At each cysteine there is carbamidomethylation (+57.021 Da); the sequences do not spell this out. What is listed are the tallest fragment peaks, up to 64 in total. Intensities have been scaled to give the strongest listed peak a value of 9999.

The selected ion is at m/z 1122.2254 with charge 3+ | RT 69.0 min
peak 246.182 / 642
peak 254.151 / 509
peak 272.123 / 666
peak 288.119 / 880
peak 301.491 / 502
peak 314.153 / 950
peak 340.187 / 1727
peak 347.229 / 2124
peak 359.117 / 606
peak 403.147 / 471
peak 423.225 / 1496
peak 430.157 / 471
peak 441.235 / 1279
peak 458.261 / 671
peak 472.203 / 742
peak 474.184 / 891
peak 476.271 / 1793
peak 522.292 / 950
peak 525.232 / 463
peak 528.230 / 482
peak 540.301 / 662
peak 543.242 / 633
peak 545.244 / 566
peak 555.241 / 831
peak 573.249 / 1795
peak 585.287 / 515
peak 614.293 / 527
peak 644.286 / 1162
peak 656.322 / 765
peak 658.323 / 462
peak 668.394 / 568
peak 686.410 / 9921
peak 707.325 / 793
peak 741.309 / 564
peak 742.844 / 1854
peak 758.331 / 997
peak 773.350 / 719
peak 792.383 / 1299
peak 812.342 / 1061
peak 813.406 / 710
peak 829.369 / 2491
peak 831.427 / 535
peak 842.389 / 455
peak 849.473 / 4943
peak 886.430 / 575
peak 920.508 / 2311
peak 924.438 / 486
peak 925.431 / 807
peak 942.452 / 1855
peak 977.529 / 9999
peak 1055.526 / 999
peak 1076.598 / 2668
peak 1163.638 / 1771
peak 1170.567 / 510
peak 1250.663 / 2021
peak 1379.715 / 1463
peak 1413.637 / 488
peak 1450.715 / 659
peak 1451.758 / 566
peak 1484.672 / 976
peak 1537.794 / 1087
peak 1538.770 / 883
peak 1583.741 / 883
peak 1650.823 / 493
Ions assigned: 246.182 [y2+]; 347.229 [y3+]; 476.271 [y4+]; 686.410 [y6+]; 849.473 [y7+]; 920.508 [y8+]; 977.529 [y9+]; 1076.598 [y10+]; 1163.638 [y11+]; 1250.663 [y12+]; 1379.715 [y13+]; 1537.794 [y15+]; 272.123 [b3+]; 474.184 [b5+]; 573.249 [b6+]; 644.286 [b7+]; 758.331 [b8+]; 829.369 [b9+]; 942.452 [b10+]; 1055.526 [b11+]; 1170.567 [b12+]; 1413.637 [b15+]; 1484.672 [b16+]; 1583.741 [b17+]; 458.261 [y4-H2O+]; 668.394 [y6-H2O+]; 1538.770 [y31-NH3++]; 555.241 [b6-H2O+]; 741.309 [b8-NH3+]; 812.342 [b9-NH3+]; 924.438 [b10-H2O+]; 925.431 [b10-NH3+]; 288.119 [internal EAS]; 340.187 [internal PIE]; 359.117 [internal DGAD]; 403.147 [internal EASD]; 441.235 [internal PIET]; 540.301 [internal PIETV]
Possible sequences:
- AEASDVANAILDGADAVMLSAESSVGAYPIETVK - 99%
Modifications: none; Precursor mass error: +4.5 ppm; Matched intensity: 78%; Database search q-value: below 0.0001; Organism: Streptomyces peucetius; Stretches of unproven order: A1-A3, S4-D5, G13-D15, M18-L19, S20-A21, P29-I30, V33-K34

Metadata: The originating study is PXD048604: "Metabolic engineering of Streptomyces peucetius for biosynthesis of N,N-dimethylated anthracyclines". Sample origin: Streptomyces peucetius subsp. caesius. For digestion, trypsin was used. Instrument = Q Exactive HF; fragmentation = HCD.